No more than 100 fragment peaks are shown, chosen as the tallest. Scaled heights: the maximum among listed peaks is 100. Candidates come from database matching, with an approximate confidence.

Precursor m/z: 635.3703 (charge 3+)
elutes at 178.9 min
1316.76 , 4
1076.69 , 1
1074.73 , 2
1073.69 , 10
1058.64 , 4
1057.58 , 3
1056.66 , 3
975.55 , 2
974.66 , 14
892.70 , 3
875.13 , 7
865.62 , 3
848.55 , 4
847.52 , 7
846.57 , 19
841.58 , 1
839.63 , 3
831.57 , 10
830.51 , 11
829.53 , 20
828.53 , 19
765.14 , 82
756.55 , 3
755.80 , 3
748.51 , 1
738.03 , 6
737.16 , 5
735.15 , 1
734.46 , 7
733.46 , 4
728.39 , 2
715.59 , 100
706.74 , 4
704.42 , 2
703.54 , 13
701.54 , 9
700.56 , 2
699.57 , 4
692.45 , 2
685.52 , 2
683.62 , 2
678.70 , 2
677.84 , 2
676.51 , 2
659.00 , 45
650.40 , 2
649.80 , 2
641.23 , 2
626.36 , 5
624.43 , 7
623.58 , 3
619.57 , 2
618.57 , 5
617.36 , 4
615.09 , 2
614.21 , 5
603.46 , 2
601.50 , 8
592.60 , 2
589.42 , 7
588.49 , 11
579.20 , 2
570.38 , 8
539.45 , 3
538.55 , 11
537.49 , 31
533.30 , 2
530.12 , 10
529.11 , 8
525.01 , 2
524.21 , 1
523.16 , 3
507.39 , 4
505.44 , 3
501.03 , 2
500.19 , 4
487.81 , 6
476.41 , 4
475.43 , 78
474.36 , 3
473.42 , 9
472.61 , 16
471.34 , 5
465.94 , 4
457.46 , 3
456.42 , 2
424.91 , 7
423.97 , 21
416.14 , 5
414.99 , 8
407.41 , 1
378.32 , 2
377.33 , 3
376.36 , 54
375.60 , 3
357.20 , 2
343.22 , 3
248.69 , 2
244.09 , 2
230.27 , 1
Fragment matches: 376.36 = y1, 377.33 = y1 M+1, 423.97 = b6^2, 465.94 = y6^2, 475.43 = y2, 487.81 = b7^2, 530.12 = y7^2, 537.49 = b8^2, 588.49 = y3, 601.50 = b9^2, 676.51 = b4, 703.54 = y4, 704.42 = y4 M+1, 733.46 = b5, 765.14 = b12^2, 828.53 = b6-H2O, 831.57 = y5, 846.57 = b6, 847.52 = b6 M+1, 974.66 = b7, 975.55 = b7 M+1, 1056.66 = b8-NH3, 1058.64 = y7, 1073.69 = b8, 1074.73 = b8 M+1, 1316.76 = b10
Hits:
1) [TMT6plex]-MDISGLQVQDIVK[TMT6plex] [confident, 99%]
Molecular formula: C78[13C]8H148N18[15N]2O25S; Monoisotopic mass: 1903.0854 Da; Precursor mass error: +1.9 ppm; Backbone bonds with an ion: 9 of 12; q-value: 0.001; From protein: FYVE, RhoGEF and PH domain-containing protein 3 (FGD3, Q5JSP0); Protein positions: 419-431; Taxon: Homo sapiens; Order not fixed by the main ion series: M1-S4

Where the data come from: This sample is of Homo sapiens origin. The sample: run type: fraction series; strain: Jurkat; material: cells; health: T-cell acute lymphoblastic leukemia cell line; time: 4 hours; tmt channels: vehicle (DMSO) x3, ALV1 1 µM, ALV2 1 µM; fraction: 19. Digestion enzyme: trypsin. These are CID spectra acquired on Orbitrap Fusion Lumos. MS2 resolution: low (0.5 m/z tolerance).